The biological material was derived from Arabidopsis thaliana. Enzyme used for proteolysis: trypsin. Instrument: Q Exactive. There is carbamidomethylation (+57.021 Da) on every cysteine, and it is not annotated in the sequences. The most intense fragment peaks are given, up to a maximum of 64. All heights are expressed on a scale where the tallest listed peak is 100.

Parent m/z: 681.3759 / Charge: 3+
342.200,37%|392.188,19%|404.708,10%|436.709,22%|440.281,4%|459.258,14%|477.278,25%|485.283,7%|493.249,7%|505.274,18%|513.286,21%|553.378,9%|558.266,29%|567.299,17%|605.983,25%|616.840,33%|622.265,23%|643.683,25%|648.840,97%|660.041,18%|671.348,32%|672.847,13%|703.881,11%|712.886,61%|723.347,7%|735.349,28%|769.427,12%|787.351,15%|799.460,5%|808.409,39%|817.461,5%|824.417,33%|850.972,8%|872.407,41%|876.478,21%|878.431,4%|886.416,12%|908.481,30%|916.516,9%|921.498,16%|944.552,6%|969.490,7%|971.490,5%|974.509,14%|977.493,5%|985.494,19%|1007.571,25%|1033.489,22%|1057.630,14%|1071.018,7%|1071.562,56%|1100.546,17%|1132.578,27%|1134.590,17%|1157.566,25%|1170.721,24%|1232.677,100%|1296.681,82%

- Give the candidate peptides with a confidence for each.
  LLDYIKPTLIHIM[+15.9949]ENGR
Assignment confidence: 99%

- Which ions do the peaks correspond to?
  1232.677  y11-CH4SO
648.840  y11(2+)
1296.681  y11
712.886  y12(2+)
872.407  y7
808.409  y7-CH4SO
342.200  b3
616.840  y11-CH4SO(2+)
671.348  y6-CH4SO
908.481  y15(2+)
558.266  y5-CH4SO
735.349  y6
643.683  y16(3+)
1170.721  b10
622.265  y5
436.709  y7(2+)
876.478  y15-CH4SO(2+)
985.494  y8
660.041  parent-CH4SO(3+)
505.274  b4
921.498  y8-CH4SO
1057.630  b9
769.427  y13(2+)
703.881  y12-H2O(2+)
404.708  y7-CH4SO(2+)
850.972  y14(2+)
493.249  y8(2+)
944.552  b8